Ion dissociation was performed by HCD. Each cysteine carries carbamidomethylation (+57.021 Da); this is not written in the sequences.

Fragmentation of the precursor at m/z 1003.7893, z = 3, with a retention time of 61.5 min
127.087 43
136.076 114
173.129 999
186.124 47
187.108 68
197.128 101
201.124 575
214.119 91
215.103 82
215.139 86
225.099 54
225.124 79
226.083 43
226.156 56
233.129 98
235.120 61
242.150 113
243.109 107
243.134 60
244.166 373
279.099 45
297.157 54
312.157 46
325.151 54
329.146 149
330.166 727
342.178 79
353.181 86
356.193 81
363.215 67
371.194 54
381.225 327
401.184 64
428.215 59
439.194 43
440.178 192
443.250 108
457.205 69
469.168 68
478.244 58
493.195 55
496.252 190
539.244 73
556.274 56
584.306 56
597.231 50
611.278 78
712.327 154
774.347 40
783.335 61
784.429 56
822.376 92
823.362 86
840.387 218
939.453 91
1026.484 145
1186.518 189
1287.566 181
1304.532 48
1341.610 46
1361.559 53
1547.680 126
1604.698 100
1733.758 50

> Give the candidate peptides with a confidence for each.
SIEIQNVDVYDEGPYTCSVQTDN(deam)HPK (almost certain)

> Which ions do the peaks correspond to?
136.076 -> immonium Y | 173.129 -> a2 | 186.124 -> int. NV-CO | 187.108 -> int. SV | 201.124 -> b2 | 214.119 -> int. NV | 215.103 -> int. VD | 215.139 -> int. IE-CO | 225.124 -> int. IE-H2O | 226.156 -> y2-H2O | 235.120 -> int. HP | 242.150 -> int. IQ | 243.109 -> int. QN | 243.134 -> int. IE | 244.166 -> y2 | 279.099 -> int. YD | 312.157 -> b3-H2O | 329.146 -> int. NVD | 330.166 -> b3 | 342.178 -> int. QNV | 353.181 -> int. EIQ-H2O | 356.193 -> int. IQN | 363.215 -> y3-H2O | 371.194 -> int. EIQ | 381.225 -> y3 | 428.215 -> int. NVDV | 443.250 -> b4 | 457.205 -> int. QNVD | 469.168 -> int. TDN(deam)H | 478.244 -> y4-H2O | 493.195 -> int. DVYD | 496.252 -> y4 | 611.278 -> y5 | 712.327 -> y6 | 774.347 -> y13^2+ | 822.376 -> y7-H2O | 823.362 -> y7-NH3 | 840.387 -> y7 | 939.453 -> y8 | 1026.484 -> y9 | 1186.518 -> y10 | 1287.566 -> y11 | 1547.680 -> y13 | 1604.698 -> y14 | 1733.758 -> y15

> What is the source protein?
Neurotrimin (NTM, Q9P121), residues 99 to 124.

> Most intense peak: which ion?
The peak at m/z 173.129 is a2: the first 2 residues (SI), charge 1+, minus CO.